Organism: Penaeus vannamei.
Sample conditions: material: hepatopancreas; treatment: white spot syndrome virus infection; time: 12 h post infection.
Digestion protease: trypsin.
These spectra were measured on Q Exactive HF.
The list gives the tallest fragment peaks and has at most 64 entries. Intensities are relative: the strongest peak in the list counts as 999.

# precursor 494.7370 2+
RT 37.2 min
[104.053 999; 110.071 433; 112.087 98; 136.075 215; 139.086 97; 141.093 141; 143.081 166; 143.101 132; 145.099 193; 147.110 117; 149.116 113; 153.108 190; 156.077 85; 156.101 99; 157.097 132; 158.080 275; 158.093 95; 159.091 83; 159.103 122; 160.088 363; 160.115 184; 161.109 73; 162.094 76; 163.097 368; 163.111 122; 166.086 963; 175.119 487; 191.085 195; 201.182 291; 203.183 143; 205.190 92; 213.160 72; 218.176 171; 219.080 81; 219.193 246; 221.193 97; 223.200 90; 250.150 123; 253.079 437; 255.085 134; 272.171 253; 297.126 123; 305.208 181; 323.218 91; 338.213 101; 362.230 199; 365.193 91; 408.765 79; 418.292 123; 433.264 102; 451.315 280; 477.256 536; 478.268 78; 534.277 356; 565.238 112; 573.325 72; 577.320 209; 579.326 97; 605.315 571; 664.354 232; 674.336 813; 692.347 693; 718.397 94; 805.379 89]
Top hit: (itraq8)-GDGASMF
How sure: very strong, 99%
PTMs: an iTRAQ 8-plex tag on the N-terminus; Precursor mass error: -4.4 ppm; Cleavages seen: 6 of 6; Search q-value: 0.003; Protein match: Putative serine proteinase inhibitor (C7M84_022165, A0A3R7QNE7); Precursor neutral mass: 987.459 Da; Specificity: one end was not made by the enzyme; Residues the ladder does not order: none
Fragment matches: 104.053 immonium M, 166.086 y1, 297.126 y2, 305.208 intact tag, 362.230 b1, 477.256 b2, 534.277 b3, 577.320 a4, 605.315 b4, 664.354 a5, 674.336 b5-H2O, 692.347 b5, 805.379 b6-H2O